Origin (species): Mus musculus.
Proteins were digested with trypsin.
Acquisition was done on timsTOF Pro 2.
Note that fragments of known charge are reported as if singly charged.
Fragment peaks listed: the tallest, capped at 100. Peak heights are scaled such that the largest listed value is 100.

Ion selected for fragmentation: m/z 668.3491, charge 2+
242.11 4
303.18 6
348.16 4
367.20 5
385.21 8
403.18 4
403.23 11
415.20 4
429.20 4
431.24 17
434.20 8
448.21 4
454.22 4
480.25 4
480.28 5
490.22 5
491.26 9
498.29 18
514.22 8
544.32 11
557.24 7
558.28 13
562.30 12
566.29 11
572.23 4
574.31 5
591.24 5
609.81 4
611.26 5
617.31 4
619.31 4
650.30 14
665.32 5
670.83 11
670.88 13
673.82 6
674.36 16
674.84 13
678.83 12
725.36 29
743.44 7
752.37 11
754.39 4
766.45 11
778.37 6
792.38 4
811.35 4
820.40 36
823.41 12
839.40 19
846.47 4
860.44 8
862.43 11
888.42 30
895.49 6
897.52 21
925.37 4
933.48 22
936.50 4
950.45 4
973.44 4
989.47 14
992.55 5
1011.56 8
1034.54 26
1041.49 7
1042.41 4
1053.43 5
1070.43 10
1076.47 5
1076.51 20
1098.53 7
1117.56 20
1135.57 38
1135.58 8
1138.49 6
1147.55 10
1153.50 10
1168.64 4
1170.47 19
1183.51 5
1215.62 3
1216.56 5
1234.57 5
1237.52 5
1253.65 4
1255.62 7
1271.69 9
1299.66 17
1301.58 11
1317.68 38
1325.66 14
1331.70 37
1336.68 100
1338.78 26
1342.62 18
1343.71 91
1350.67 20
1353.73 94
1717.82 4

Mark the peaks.
303.18: y2 +QR
431.24: y3 +Q
544.32: y4 +L
820.40: y6 +M[Oxidation]E
933.48: y7 +I
1034.54: y8 +T
1135.57: y9 +T
792.38: b7
1117.56: y9-H2O
385.21: b4-H2O
498.29: b5-H2O

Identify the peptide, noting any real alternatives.
SLTTIM[Oxidation]ELQQR (99%)

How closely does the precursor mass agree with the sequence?
We calculate m/z 668.3505, so the error is -2.1 ppm.

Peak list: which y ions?
y2, y3, y4, y6, y7, y8 and y9.

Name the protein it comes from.
Uveal autoantigen with coiled-coil domains and ankyrin repeats (Uaca, Q8CGB3), residues 1291 to 1301.